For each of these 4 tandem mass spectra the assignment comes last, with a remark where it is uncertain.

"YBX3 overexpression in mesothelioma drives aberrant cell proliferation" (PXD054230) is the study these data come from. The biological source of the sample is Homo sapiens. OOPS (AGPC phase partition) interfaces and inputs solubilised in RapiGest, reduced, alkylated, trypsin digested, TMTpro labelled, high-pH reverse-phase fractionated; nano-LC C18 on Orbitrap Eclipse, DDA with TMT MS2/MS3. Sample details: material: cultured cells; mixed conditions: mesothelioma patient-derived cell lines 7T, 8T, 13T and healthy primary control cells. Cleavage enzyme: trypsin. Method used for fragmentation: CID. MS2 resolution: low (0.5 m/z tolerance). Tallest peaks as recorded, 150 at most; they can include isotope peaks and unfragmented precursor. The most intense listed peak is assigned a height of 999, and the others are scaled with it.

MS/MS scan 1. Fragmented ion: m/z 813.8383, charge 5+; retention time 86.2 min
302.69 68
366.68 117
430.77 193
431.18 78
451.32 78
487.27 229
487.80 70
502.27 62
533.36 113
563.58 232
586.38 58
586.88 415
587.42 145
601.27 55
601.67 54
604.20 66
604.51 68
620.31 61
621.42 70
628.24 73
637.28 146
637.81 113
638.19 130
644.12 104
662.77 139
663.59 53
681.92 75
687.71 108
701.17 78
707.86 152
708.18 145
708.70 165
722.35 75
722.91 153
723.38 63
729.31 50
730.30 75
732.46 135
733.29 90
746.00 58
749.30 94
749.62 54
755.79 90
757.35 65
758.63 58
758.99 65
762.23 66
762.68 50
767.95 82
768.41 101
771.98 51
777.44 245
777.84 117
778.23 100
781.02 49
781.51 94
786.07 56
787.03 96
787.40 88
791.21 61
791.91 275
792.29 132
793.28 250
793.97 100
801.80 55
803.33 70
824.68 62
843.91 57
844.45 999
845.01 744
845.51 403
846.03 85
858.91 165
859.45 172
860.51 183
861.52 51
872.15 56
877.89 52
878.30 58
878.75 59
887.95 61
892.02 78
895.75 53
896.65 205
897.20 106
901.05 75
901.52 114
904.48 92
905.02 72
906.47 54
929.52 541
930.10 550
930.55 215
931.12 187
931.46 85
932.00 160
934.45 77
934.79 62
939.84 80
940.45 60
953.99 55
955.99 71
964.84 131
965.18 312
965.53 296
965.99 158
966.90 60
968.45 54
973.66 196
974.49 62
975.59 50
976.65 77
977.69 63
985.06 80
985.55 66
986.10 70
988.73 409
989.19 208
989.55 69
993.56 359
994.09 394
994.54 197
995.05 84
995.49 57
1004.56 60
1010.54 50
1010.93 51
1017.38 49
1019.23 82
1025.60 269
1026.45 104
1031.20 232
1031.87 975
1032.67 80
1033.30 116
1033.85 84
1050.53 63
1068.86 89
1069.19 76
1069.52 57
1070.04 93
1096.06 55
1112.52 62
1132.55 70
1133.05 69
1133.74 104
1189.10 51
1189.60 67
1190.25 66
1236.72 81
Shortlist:
1) (tmtpro)-DIAQQLQATC(cam)TSLGSSIQGLPTNVK(tmtpro)DQVQQAR selected as M+1 | 0.55
2) (tmtpro)-DIAQQLQATC(cam)TSLGSSIQGLPTNVK(tmtpro)DQVQQ(deam)AR | 0.10
3) (tmtpro)-DIAQQLQATC(cam)TSLGSSIQGLPTNVK(tmtpro)DQVQ(deam)QAR | 0.10
4) (tmtpro)-DIAQQLQATC(cam)TSLGSSIQGLPTN(deam)VK(tmtpro)DQVQQAR | 0.05
5) another sequence or form | 0.20
The extra dalton could be deamidation or an isotope peak.
Measured neutral mass: 4064.155 Da (M+1 peak)
Ions assigned (first sequence):
- y4, 502.27
- b2, 533.36
- b8++, 586.88
- y5, 601.27
- b3, 604.51
- y6, 729.31
- b4, 732.46
- y7, 844.45
- b5, 860.51
- b5 M+1, 861.52
- y14++, 929.52
- y24+++, 965.18
- b6, 973.66
- b6 M+1, 974.49
- y25+++, 988.73
- y15++, 993.56

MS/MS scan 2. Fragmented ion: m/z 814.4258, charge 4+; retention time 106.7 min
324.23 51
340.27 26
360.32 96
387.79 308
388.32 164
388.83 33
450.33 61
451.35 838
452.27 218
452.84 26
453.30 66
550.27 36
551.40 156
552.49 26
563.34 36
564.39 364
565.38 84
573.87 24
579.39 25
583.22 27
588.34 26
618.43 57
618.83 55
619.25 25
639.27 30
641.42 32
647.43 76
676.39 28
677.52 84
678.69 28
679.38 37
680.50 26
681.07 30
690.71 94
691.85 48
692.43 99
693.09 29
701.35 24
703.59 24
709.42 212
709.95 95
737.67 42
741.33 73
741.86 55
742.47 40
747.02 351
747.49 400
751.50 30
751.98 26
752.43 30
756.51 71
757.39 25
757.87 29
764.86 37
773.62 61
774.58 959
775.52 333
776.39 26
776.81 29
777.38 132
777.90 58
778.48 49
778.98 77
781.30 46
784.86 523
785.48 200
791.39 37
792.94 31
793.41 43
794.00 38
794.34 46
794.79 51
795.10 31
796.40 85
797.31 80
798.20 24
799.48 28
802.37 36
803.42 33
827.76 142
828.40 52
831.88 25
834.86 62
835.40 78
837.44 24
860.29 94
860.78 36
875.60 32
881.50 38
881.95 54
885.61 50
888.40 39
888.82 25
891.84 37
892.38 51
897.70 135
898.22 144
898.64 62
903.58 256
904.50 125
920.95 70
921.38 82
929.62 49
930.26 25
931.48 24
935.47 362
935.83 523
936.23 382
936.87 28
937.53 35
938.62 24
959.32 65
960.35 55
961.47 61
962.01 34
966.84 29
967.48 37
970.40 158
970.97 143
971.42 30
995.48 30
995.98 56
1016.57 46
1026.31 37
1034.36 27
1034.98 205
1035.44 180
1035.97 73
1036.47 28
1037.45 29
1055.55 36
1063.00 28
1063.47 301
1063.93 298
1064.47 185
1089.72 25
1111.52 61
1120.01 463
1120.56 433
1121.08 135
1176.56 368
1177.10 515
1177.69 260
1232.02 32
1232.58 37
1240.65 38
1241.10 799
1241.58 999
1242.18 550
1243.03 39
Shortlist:
1) (tmtpro)-YDAMALGNHEFDN(deam)GVEGLIEPLLK(tmtpro) | 0.90
2) (tmtpro)-YDAMALGN(deam)HEFDNGVEGLIEPLLK(tmtpro) | 0.10
Localization is not certain.
Source protein: 5'-nucleotidase (NT5E, P21589); Protein positions: 110-133; Measured neutral mass: 3253.674 Da; Stretches of unproven order: Y1-D2, A3-M4, A5-F11, D12-G14
Ions assigned (first sequence):
- y4++, 387.79
- y1, 451.35
- y1 M+1, 452.27
- y2, 564.39
- y2 M+1, 565.38
- b2, 583.22
- y3, 677.52
- y3 M+1, 678.69
- y4, 774.58
- y4 M+1, 775.52
- b11++, 777.38
- b4, 785.48
- y5, 903.58
- y5 M+1, 904.50
- b14++, 921.38
- b15++, 970.40
- b16++, 1034.98
- b17++, 1063.47
- b18++, 1120.01
- b19++, 1176.56
- b20++, 1241.58

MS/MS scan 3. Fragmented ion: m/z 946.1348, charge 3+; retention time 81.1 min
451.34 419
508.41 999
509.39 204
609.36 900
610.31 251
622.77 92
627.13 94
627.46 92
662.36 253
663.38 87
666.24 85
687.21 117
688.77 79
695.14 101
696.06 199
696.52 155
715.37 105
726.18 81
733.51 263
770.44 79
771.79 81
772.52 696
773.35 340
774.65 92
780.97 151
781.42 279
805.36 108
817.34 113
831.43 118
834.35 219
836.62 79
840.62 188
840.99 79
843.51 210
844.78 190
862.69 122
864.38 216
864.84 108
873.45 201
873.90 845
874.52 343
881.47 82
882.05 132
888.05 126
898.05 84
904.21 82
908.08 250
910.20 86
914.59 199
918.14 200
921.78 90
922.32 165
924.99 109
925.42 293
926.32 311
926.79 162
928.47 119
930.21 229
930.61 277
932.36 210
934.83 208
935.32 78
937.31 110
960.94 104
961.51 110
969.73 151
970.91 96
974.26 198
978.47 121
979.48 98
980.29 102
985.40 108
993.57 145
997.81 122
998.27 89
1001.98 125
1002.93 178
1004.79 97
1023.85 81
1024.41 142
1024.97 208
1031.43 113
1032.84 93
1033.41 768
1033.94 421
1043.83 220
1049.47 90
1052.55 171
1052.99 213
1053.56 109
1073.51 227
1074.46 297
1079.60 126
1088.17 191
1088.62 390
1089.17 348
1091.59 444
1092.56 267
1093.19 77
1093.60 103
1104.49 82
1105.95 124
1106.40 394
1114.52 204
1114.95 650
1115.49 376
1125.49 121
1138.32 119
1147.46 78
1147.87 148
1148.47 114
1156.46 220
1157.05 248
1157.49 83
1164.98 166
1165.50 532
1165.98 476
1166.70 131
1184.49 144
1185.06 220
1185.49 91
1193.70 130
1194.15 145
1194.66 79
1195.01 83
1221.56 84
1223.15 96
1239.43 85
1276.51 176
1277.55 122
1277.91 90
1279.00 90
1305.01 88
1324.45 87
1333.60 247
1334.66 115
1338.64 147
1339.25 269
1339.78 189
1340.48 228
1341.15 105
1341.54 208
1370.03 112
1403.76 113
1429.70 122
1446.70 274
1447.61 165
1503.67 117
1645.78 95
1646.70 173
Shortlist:
1) QAFTDVATGSLGQGLGAAC(cam)GMAYTGK(tmtpro) | 0.99
Source protein: Transketolase (TKT, P29401); Protein positions: 115-140; Measured neutral mass: 2835.383 Da; Stretches of unproven order: Q1-V6, G9-S10, G12-Q13, G14-L15, G16-A18, C19-M21
Ions assigned:
- y1, 451.34
- y2, 508.41
- y2 M+1, 509.39
- y3, 609.36
- y3 M+1, 610.31
- b6, 662.36
- b6 M+1, 663.38
- y4, 772.52
- y4 M+1, 773.35
- y13++, 780.97
- b8, 834.35
- y5, 843.51
- y15++, 873.90
- y16++, 930.21
- b10-NH3, 961.51
- b10, 978.47
- b22++, 1033.41
- y19++, 1052.55
- b11-H2O, 1073.51
- y20++, 1088.17
- b11, 1091.59
- b11 M+1, 1092.56
- b23++, 1114.95
- b24++, 1165.50
- b25++, 1193.70
- y10 or b14, 1333.60
- b15, 1446.70
- b15 M+1, 1447.61
- b18, 1645.78

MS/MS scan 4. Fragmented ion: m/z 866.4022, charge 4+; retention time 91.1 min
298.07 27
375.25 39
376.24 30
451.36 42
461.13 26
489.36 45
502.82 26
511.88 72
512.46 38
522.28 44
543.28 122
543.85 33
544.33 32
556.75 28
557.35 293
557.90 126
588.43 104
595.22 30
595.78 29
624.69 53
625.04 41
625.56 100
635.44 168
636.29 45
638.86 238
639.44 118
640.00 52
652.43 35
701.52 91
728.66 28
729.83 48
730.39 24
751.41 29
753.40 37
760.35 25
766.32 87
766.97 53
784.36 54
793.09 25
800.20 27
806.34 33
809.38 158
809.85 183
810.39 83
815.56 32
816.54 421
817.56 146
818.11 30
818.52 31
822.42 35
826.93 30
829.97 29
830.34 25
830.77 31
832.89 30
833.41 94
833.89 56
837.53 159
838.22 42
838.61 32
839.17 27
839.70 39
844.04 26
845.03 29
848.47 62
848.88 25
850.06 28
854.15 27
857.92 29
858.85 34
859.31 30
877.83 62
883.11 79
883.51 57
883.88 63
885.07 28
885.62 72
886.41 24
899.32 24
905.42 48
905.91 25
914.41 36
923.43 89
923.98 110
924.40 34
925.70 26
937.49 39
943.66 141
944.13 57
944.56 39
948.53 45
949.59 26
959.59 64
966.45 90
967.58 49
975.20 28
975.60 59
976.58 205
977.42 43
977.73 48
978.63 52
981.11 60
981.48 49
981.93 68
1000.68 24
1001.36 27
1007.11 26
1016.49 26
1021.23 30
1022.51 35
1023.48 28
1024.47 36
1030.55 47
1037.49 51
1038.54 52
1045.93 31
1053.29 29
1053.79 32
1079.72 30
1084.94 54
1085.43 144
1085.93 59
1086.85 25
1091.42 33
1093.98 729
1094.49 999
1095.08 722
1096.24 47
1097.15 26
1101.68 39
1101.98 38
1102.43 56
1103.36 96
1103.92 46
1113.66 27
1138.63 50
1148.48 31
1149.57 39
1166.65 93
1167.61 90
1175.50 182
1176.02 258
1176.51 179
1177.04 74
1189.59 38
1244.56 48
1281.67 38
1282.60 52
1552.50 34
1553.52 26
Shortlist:
1) (tmtpro)-ALVLDC(cam)HYPEDEVGQEDEAESDIFSIR with a sodium ion in place of a proton (+21.982 Da) (unlocalised) | 0.90
Source protein: Complement component 1 Q subcomponent-binding protein, mitochondrial (C1QBP, Q07021); Protein positions: 181-207; Measured neutral mass: 3461.580 Da
Ions assigned:
- y3, 375.25
- b2, 489.36
- y4, 522.28
- b7++, 557.35
- b3, 588.43
- y5, 635.44
- y5 M+1, 636.29
- b8++, 638.86
- b4, 701.52
- y14++ or b11++, 809.38
- b5, 816.54
- b5 M+1, 817.56
- y7, 837.53
- y16++ or b13++, 923.43
- y8, 966.45
- y8 M+1, 967.58
- b6, 976.58
- b6 M+1, 977.42
- y19++, 1093.98
- b7, 1113.66
- y10, 1166.65
- y20++, 1175.50
- y11, 1281.67